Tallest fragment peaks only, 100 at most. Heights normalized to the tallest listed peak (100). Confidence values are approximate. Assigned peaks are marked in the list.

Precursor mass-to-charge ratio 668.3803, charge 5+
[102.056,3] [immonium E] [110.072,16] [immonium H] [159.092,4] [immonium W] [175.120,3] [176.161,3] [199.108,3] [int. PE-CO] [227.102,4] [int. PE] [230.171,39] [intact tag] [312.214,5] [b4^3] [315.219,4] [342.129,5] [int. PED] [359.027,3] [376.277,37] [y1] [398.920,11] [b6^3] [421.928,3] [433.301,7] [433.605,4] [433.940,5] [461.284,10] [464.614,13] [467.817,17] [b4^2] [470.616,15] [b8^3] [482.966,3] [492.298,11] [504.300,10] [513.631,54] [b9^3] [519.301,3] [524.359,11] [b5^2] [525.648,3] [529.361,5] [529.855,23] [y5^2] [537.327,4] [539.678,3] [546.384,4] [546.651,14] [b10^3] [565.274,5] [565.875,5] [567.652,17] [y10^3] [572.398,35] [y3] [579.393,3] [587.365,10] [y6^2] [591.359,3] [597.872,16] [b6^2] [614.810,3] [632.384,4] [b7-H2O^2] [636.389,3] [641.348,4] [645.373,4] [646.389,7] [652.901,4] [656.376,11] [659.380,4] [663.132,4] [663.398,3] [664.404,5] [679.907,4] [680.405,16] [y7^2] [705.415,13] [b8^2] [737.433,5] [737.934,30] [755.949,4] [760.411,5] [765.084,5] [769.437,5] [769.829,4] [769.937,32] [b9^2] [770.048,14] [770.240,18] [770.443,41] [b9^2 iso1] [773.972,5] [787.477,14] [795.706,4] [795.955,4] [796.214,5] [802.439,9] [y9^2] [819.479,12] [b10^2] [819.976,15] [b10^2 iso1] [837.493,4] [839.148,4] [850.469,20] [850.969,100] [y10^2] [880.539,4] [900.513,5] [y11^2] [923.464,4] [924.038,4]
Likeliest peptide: [TMT6plex]-IK[TMT6plex]PHLM[Oxidation]SQEVPEDWDK[TMT6plex]Q[Deamidated]PVK[TMT6plex]
Estimated probability: 85%
Other possibilities: [TMT6plex]-IK[TMT6plex]PHLM[Oxidation]SQEVPEDWDK[TMT6plex]QPVK[TMT6plex] isolated at M+1, probability 5%
Either deamidation, or the instrument picked a heavier isotope.
Modified residues: a TMT 6/10/11-plex tag on the N-terminus, a TMT 6/10/11-plex tag on K2, oxidation on M6, a TMT 6/10/11-plex tag on K16, deamidation on Q17 and a TMT 6/10/11-plex tag on K20 | Theoretical neutral mass: 3336.8563 Da | Matched intensity: 63% | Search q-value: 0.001 | Precursor neutral mass: 3336.865 Da

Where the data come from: organism=Mus musculus. Conditions of this sample: material: bone marrow myeloid progenitor cells (Lineage- Sca1- Kit+); genotypes mixed: control (Elp3 floxed) and Elp3-deficient (Elp3 floxed vav-iCre), 3 each. The protease here was trypsin. The instrument in this experiment was Q Exactive.